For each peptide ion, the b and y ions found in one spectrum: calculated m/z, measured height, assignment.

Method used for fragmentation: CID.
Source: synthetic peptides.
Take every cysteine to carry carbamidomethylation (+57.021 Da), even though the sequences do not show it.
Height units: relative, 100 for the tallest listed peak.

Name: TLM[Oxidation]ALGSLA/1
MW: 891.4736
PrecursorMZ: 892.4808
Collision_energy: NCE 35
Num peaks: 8
433.212 3 b4
460.277 1 y5
531.314 3 y6
546.296 12 b5
603.317 9 b6
678.349 6 y7
690.349 24 b7
803.433 100 b8

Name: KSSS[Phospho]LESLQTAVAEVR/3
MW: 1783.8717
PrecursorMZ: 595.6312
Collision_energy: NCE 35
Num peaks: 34
175.119 1 y1
274.187 15 y2
287.171 1 y5²⁺
303.166 1 b3
356.649 1 b6²⁺
373.214 6 y7²⁺
400.165 1 b7²⁺
403.230 22 y3
437.243 6 y8²⁺
456.707 2 b8²⁺
470.165 2 b4
474.267 61 y4
493.785 3 y9²⁺
520.737 13 b9²⁺
537.301 2 y10²⁺
571.260 23 b10²⁺
573.336 100 y5
606.779 9 b11²⁺
644.373 23 y6
656.313 40 b12²⁺
658.364 2 y12²⁺
691.832 18 b13²⁺
712.291 8 b6
741.864 1 y13²⁺
745.420 20 y7
756.353 10 b14²⁺
785.380 3 y14²⁺
799.323 6 b7
805.887 8 b15²⁺
828.896 2 y15²⁺
873.479 4 y8
912.407 9 b8
1040.466 5 b9
1212.551 1 b11

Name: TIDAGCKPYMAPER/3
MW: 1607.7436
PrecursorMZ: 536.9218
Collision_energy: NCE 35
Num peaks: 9
215.139 7 b2
330.166 2 b3
401.203 3 b4
422.205 2 b8²⁺
432.208 2 y7²⁺
472.251 2 y4
604.781 10 y10²⁺
640.300 4 y11²⁺
697.813 100 y12²⁺

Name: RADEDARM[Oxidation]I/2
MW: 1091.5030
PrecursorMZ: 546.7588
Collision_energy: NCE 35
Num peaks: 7
343.172 22 b3
407.694 13 b7²⁺
472.215 4 b4
481.211 9 b8²⁺
506.276 83 y4
587.242 100 b5
750.345 13 y6

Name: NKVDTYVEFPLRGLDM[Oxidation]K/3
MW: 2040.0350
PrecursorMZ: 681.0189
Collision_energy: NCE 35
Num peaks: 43
229.124 3 b4²⁺
243.145 3 b2
261.633 1 y4²⁺
279.648 3 b5²⁺
294.148 41 y2
342.214 28 b3
361.179 1 b6²⁺
368.195 2 y6²⁺
409.175 4 y3
410.714 2 b7²⁺
424.737 1 y7²⁺
457.241 11 b4
473.263 5 y8²⁺
475.235 2 b8²⁺
522.259 1 y4
546.797 61 y9²⁺
548.769 14 b9²⁺
558.288 32 b5
579.281 6 y5
597.295 4 b10²⁺
611.318 13 y10²⁺
653.838 24 b11²⁺
660.853 9 y11²⁺
721.352 9 b6
731.888 7 b12²⁺
735.382 4 y6
742.384 23 y12²⁺
760.399 5 b13²⁺
792.908 44 y13²⁺
816.941 15 b14²⁺
820.420 12 b7
848.466 5 y7
850.422 100 y14²⁺
874.454 66 b15²⁺
899.956 32 y15²⁺
945.519 11 y8
947.972 8 b16²⁺
949.463 25 b8
964.003 18 y16²⁺
1092.587 5 y9
1096.531 8 b9
1193.584 1 b10
1221.630 2 y10

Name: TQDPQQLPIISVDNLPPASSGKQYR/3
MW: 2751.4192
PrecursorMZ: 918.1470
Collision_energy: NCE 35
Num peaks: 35
345.140 7 b3
466.241 2 y3
497.259 1 y9²⁺
545.786 19 y10²⁺
570.252 2 b5
602.328 1 y11²⁺
651.357 3 y5
659.349 5 y12²⁺
698.310 7 b6
716.863 2 y13²⁺
738.389 3 y6
766.397 3 y14²⁺
809.913 12 y15²⁺
811.394 23 b7
825.421 3 y7
866.455 7 y16²⁺
896.458 10 y8
971.523 91 y18²⁺
993.511 4 y9
1021.531 2 b9
1028.065 33 y19²⁺
1090.564 16 y10
1092.095 18 y20²⁺
1134.615 5 b10
1144.100 1 b22²⁺
1156.124 4 y21²⁺
1203.648 4 y11
1204.650 100 y22²⁺
1208.129 3 b23²⁺
1221.647 2 b11
1262.164 76 y23²⁺
1289.661 1 b24²⁺
1317.691 4 y12
1320.716 2 b12
1662.870 3 b15

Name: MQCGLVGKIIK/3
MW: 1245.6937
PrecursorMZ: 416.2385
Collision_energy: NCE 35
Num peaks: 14
130.602 1 y2²⁺
147.113 3 y1
260.106 17 b2
279.702 4 y5²⁺
329.237 7 y6²⁺
373.281 3 y3
477.158 3 b4
494.305 100 y9²⁺
501.376 1 y4
550.801 21 b10²⁺
558.397 66 y5
590.242 9 b5
657.466 6 y6
987.602 1 y9

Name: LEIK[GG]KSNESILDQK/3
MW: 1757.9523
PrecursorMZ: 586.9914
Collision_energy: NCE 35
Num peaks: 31
243.134 51 b2
275.171 46 y2
356.218 12 b3
363.729 1 b5²⁺
390.198 16 y3
407.245 5 b6²⁺
416.724 1 y7²⁺
464.267 8 b7²⁺
473.746 6 y8²⁺
503.282 39 y4
517.262 3 y9²⁺
528.788 19 b8²⁺
572.304 22 b9²⁺
598.356 11 b4
616.366 20 y5
628.846 25 b10²⁺
685.388 29 b11²⁺
702.378 32 y11²⁺
703.398 100 y6
726.451 9 b5
758.920 2 y12²⁺
806.931 10 b13²⁺
813.483 3 b6
823.441 13 y13²⁺
832.441 10 y7
927.526 2 b7
946.484 5 y8
1033.516 4 y9
1056.568 2 b8
1143.600 1 b9
1161.611 1 y10

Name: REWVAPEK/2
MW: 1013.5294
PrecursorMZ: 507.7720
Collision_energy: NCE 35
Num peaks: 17
147.113 4 y1
272.160 1 y5²⁺
276.155 3 y2
286.151 4 b2
321.672 1 b5²⁺
365.200 4 y6²⁺
373.208 52 y3
429.721 4 y7²⁺
444.245 16 y4
472.230 10 b3
543.314 5 y5
571.299 20 b4
642.336 100 b5
729.393 3 y6
739.389 3 b6
858.436 2 y7
868.431 39 b7

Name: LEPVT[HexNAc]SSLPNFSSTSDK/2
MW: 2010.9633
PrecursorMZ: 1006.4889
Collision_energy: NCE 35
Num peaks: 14
349.172 2 y3
439.255 4 b4
450.219 2 y4
537.251 4 y5
624.284 8 y6
771.352 3 y7
885.395 79 y8
949.947 1 y16²⁺
982.448 100 y9
1095.532 18 y10
1182.564 16 y11
1269.596 19 y12
1573.723 2 y13
1663.806 2 b14

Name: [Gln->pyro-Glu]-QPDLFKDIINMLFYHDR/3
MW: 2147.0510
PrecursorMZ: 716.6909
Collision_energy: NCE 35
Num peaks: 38
209.092 2 b2
214.106 2 y3²⁺
290.146 7 y2
295.638 3 y4²⁺
324.119 8 b3
369.172 11 y5²⁺
414.200 2 b7²⁺
425.714 8 y6²⁺
427.205 25 y3
437.203 12 b4
470.742 3 b8²⁺
527.284 12 b9²⁺
548.256 25 y8²⁺
584.271 48 b5
590.268 51 y4
604.798 11 y9²⁺
649.826 29 b11²⁺
661.340 22 y10²⁺
706.368 9 b12²⁺
737.337 100 y5
779.902 3 b13²⁺
782.901 17 y12²⁺
827.393 11 b7
850.421 37 y6
856.435 17 y13²⁺
861.434 2 b14²⁺
929.963 13 b15²⁺
940.477 31 b8
970.490 5 y15²⁺
981.461 10 y7
987.477 30 b16²⁺
1019.017 1 y16²⁺
1053.562 15 b9
1095.504 16 y8
1167.604 27 b10
1208.588 5 y9
1298.645 14 b11
1411.729 5 b12

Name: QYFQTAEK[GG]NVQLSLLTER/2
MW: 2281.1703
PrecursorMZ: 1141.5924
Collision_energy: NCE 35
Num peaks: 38
405.209 26 y3
439.198 5 b3
518.293 30 y4
567.256 5 b4
631.377 25 y5
668.304 2 b5
707.904 2 y11²⁺
718.409 92 y6
739.341 3 b6
772.426 2 y12²⁺
807.944 4 y13²⁺
826.407 3 b13²⁺
831.493 58 y7
858.468 18 y14²⁺
868.384 6 b7
882.949 1 b14²⁺
922.497 7 y15²⁺
939.491 3 b15²⁺
959.552 100 y8
996.031 34 y16²⁺
1058.620 36 y9
1077.563 4 y17²⁺
1110.521 13 b8
1172.663 76 y10
1224.564 3 b9
1323.633 11 b10
1414.801 55 y11
1451.691 5 b11
1543.844 45 y12
1564.775 11 b12
1614.881 35 y13
1651.807 3 b13
1715.929 22 y14
1764.891 4 b14
1843.987 8 y15
1877.976 7 b15
1979.023 2 b16
1991.056 2 y16

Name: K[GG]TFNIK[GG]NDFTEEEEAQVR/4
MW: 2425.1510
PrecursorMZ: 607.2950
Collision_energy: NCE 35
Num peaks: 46
175.119 5 y1
201.627 2 y3²⁺
237.145 5 y4²⁺
274.187 27 y2
301.666 4 y5²⁺
344.193 2 b2
359.698 7 b5²⁺
366.188 9 y6²⁺
402.246 54 y3
430.709 10 y7²⁺
446.226 1 b9³⁺
473.283 100 y4
479.909 5 b10³⁺
480.767 63 b6²⁺
491.261 4 b3
495.230 4 y8²⁺
522.923 8 b11³⁺
537.788 15 b7²⁺
545.754 8 y9²⁺
565.937 28 b12³⁺
570.264 9 y13³⁺
595.302 25 b8²⁺
602.326 26 y5
619.288 5 y10²⁺
645.973 29 y15³⁺
651.966 80 b14³⁺
668.836 35 b9²⁺
675.645 25 b15³⁺
718.388 40 b5
719.360 37 b10²⁺
728.678 2 y17³⁺
731.368 33 y6
733.823 15 y12²⁺
751.354 36 b17³⁺
783.881 45 b11²⁺
848.402 56 b12²⁺
854.892 6 y13²⁺
860.411 10 y7
911.434 1 y14²⁺
912.924 27 b13²⁺
960.526 1 b6
968.456 5 y15²⁺
977.445 22 b14²⁺
989.453 2 y8
1012.963 6 b15²⁺
1076.993 11 b16²⁺